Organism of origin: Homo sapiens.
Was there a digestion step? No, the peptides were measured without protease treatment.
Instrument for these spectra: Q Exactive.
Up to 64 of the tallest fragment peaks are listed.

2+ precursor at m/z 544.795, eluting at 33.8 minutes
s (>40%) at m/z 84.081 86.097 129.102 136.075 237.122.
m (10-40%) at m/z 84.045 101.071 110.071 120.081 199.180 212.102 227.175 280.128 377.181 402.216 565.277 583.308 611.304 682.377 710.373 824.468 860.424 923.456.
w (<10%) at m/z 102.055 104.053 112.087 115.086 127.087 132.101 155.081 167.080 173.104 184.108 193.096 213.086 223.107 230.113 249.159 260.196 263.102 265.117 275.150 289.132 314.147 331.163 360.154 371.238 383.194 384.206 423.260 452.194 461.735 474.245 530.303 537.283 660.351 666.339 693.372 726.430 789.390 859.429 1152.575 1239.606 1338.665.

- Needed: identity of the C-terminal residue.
  L/I, that is, leucine or isoleucine.

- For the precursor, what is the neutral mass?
  The calculation (m/z − 1.00728) × 2 returns 1087.575 Da.

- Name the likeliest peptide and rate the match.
  TYCGKIYKI (confidence 90%)

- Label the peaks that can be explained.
  132.101 (y1+) | 260.196 (y2+) | 423.260 (y3+) | 824.468 (y7+) | 265.117 (b2+) | 237.122 (a2+) | 289.132 (int(CGK)) | 402.216 (int(CGKI)) | 452.194 (int(YCGK)) | 84.081 (immonium K-NH3) | 86.097 (immonium L/I) | 136.075 (immonium Y)

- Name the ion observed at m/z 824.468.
  At m/z 824.468 the ion is y7+, which denotes the last 7 residues (CGKIYKI), charge 1+.

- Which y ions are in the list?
  y1, y2, y3 and y7.

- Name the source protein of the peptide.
  Glucoside xylosyltransferase 1 (GXYLT1, Q4G148), residues 412 to 420.

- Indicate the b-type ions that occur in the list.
  b2.